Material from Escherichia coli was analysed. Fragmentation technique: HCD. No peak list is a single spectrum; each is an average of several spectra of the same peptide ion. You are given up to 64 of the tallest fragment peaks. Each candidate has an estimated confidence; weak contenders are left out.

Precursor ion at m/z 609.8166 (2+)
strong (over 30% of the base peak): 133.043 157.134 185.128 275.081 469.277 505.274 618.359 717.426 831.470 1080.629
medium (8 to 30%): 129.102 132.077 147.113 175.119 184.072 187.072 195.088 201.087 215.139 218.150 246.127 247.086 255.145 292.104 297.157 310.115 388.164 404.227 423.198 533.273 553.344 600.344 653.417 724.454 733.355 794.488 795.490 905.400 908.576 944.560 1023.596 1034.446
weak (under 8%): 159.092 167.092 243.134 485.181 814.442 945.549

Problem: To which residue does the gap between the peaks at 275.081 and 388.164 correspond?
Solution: Gap 113.083: leucine or isoleucine (L/I), residue mass 113.084.

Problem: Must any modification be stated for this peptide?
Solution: Yes, specifically carbamidomethylation on C3.

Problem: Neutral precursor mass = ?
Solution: It comes to 1217.619 Da, via (m/z − 1.00728) × 2.

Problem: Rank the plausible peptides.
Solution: GGC(cam)INVLTTQR - 99%

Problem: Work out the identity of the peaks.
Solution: 175.119 = y1 | 404.227 = y3 | 505.274 = y4 | 618.359 = y5 | 717.426 = y6 | 831.470 = y7 | 944.560 = y8 | 275.081 = b3 | 388.164 = b4 | 600.344 = y5-H2O | 814.442 = y7-NH3 | 485.181 = b5-NH3 | 247.086 = a3 | 133.043 = Imm-C(cam) | 945.549 = y8 M+1

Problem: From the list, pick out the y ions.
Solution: y1, y3, y4, y5, y6, y7 and y8.